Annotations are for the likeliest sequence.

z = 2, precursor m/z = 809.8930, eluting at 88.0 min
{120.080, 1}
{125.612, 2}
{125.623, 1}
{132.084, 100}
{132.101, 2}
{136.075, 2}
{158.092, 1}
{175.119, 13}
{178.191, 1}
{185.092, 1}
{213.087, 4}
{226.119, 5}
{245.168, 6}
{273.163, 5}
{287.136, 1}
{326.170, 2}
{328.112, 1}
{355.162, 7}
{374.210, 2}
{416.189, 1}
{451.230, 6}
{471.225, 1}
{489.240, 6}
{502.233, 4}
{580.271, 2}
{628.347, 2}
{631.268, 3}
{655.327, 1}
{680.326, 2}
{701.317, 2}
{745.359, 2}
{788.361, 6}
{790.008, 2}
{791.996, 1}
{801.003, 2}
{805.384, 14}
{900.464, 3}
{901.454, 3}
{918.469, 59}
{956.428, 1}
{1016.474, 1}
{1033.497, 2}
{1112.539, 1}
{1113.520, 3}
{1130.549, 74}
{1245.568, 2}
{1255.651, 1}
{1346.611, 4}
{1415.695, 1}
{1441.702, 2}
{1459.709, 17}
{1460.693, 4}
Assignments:
120.080: imm F
132.084: a1
158.092: y1-NH3
175.119: y1
185.092: internal DP-CO
213.087: internal DP
226.119: internal PQ
245.168: a2
273.163: b2
287.136: y2-NH3
326.170: internal PDL
328.112: internal DPD
355.162: internal PQE
374.210: b3
451.230: y3
471.225: b4-H2O
489.240: b4
502.233: internal PQEF
580.271: y4
631.268: internal PQEFE
680.326: internal PDLPQE
701.317: b6
788.361: y6-NH3
805.384: y6
900.464: y7-H2O
918.469: y7
1016.474: y8-NH3
1033.497: y8
1112.539: y9-H2O
1113.520: y9-NH3
1130.549: y9
1245.568: y10
1346.611: y11
1441.702: y12-H2O
1459.709: y12
Top candidate: (+28.03)-MLTDPDLPQEFER
How sure: 90%
PTMs: dimethylation on the N-terminus | Molecular formula: C71H111N17O24S | Calculated mass: 1617.7709 Da | Intensity explained: 92% | Bonds covered: 10 of 12 | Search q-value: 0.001 | Species: Mus musculus | Residues whose order the peaks leave open: P8-Q9, F11-E12

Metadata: The sample was sourced from Mus musculus. Enzyme used for proteolysis: trypsin. Mass spectrometer: LTQ Orbitrap. Fragmentation method: HCD.